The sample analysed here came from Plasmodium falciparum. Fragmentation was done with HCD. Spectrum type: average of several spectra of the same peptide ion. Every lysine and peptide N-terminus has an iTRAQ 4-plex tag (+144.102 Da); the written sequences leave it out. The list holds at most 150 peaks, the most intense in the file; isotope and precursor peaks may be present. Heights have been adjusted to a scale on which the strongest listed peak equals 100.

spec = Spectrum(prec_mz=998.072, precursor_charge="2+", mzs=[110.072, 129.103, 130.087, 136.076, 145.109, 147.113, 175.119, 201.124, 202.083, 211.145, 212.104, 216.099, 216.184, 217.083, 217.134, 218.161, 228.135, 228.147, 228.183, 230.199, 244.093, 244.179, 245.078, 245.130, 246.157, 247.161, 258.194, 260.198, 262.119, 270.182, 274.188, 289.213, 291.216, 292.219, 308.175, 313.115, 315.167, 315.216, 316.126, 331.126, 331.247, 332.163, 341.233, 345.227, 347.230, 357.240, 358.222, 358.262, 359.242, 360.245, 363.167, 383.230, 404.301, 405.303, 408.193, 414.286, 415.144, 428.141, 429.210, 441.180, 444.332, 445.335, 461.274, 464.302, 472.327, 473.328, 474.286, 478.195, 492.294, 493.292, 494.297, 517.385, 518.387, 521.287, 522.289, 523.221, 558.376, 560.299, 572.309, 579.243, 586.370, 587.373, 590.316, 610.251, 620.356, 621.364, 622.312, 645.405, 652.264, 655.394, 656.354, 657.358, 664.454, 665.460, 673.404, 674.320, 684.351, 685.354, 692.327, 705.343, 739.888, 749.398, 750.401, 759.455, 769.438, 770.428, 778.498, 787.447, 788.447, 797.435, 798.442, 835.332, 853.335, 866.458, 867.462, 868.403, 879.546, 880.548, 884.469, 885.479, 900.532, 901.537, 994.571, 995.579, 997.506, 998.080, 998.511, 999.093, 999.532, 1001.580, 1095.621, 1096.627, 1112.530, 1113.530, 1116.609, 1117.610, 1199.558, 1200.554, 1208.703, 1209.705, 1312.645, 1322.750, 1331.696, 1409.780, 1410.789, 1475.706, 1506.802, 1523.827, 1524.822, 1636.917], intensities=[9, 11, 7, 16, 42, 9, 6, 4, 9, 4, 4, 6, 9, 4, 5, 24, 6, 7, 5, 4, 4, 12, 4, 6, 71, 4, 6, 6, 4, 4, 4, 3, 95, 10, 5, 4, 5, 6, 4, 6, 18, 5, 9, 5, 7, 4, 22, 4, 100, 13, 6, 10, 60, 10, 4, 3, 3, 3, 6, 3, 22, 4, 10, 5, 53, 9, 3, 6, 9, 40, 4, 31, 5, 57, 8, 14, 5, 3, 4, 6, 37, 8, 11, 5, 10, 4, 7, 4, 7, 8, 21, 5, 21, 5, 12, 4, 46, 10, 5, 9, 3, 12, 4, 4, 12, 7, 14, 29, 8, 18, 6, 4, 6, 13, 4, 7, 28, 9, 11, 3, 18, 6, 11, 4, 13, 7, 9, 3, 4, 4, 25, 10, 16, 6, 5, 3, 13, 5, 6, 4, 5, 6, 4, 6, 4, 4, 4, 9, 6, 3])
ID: TIINSNITDTNFLIK (firm, 99%)
PTMs: only the fixed ones; Formula: C84[13C]6H151N21[15N]2O27; Monoisotopic mass: 1994.1292 Da; Explained intensity: 59%; Bond coverage: 14 of 14; Residues whose order the peaks leave open: none
Annotation: 145.109: tag ion | 202.083: NS internal | 216.099: TN internal | 217.083: TD internal | 218.161: a1 | 228.135: IN internal | 246.157: b1 | 247.161: b1 13C | 262.119: NF internal | 274.188: y1-NH3 | 291.216: y1 | 292.219: y1 13C | 313.115: DTN-H2O internal | 315.167: INS internal | 316.126: NSN internal | 331.126: DTN internal | 331.247: a2 | 341.233: b2-H2O | 359.242: b2 | 360.245: b2 13C | 363.167: TNF internal | 404.301: y2 | 405.303: y2 13C | 429.210: INSN internal | 444.332: a3 | 445.335: a3 13C | 472.327: b3 | 473.328: b3 13C | 478.195: DTNF internal | 517.385: y3 | 518.387: y3 13C | 558.376: a4 | 586.370: b4 | 587.373: b4 13C | 645.405: a5 | 655.394: b5-H2O | 664.454: y4 | 665.460: y4 13C | 673.404: b5 | 759.455: a6 | 769.438: b6-H2O | 770.428: b6-H2O 13C | 778.498: y5 | 787.447: b6 | 788.447: b6 13C | 879.546: y6 | 880.548: y6 13C | 900.532: b7 | 901.537: b7 13C | 994.571: y7 | 995.579: y7 13C | 998.080: p^2+ | 1001.580: b8 | 1095.621: y8 | 1096.627: y8 13C | 1116.609: b9 | 1117.610: b9 13C | 1208.703: y9 | 1209.705: y9 13C | 1322.750: y10 | 1331.696: b11 | 1409.780: y11 | 1410.789: y11 13C | 1506.802: y12-NH3 | 1523.827: y12 | 1524.822: y12 13C | 1636.917: y13